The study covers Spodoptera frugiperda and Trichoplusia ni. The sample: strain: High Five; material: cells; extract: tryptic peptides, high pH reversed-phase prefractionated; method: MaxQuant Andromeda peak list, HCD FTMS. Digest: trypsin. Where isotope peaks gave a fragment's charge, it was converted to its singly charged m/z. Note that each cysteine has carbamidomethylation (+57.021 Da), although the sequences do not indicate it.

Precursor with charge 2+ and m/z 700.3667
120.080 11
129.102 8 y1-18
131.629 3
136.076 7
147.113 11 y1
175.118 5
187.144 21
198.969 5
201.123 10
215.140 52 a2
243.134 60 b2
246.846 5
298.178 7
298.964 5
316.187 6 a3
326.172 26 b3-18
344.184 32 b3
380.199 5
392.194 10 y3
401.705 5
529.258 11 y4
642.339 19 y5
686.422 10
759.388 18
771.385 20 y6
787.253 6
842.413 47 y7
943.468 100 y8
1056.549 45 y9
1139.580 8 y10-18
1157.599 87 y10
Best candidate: IETLTAELHNMK
How sure: near certain
Cleavages seen: 9 of 11 | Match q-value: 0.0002 | Species: Trichoplusia ni | Residues whose order the peaks leave open: I1-E2, N10-M11